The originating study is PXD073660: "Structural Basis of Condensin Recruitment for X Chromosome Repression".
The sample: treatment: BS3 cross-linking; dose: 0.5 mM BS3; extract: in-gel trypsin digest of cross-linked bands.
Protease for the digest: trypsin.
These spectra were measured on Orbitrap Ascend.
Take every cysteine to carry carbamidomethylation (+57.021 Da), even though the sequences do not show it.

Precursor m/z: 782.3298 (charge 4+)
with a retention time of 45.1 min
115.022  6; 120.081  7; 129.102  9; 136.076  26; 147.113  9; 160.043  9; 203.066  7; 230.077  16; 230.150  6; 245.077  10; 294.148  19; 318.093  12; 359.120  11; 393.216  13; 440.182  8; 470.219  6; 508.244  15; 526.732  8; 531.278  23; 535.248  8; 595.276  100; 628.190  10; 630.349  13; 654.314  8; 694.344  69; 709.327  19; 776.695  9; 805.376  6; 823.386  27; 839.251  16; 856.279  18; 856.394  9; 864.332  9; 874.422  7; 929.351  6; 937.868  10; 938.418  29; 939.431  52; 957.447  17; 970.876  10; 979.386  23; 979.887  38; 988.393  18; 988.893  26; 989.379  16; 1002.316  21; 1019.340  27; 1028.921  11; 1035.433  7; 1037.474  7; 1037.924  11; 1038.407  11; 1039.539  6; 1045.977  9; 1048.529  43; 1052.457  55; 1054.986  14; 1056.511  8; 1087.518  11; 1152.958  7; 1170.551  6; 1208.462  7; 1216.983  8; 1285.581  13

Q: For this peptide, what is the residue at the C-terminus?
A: Residue: lysine (K).

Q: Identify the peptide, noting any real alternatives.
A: SDDYM[Oxidation]NNYPGDRPADFTVNDEVSDVM[Oxidation]K
Match confidence: 0.99

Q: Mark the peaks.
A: immonium F 120.081; y1-H2O 129.102; immonium Y 136.076; y1 147.113; b2 203.066; int(ND) 230.077; y2-CH4SO 230.150; int(DE) 245.077; y2 294.148; b3 318.093; int(NDE) 359.120; y3 393.216; y4 508.244; y9(2+) 526.732; y5-CH4SO 531.278; y5 595.276; b5 628.190; y6-CH4SO 630.349; y6 694.344; y7-H2O 805.376; y7 823.386; b7-NH3 839.251; b7 856.279; b15(2+) 864.332; b16-NH3(2+) 929.351; b16(2+) 937.868; y8 938.418; b17-H2O(2+) 979.386; b17-NH3(2+) 979.887; b17(2+) 988.393; b17(2+) M+1 988.893; b8-NH3 1002.316; b8 1019.340; b18-H2O(2+) 1028.921; y9-NH3 1035.433; b18(2+) 1037.924; y19-NH3(2+) 1045.977; y9 1052.457; b21-NH3(2+) 1208.462; b21(2+) 1216.983

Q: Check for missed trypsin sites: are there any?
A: Missed cleavages: none.

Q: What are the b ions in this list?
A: b2, b3, b5, b7, b8, b15, b16, b17, b18 and b21.

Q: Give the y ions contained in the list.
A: y1, y2, y3, y4, y5, y6, y7, y8 and y9.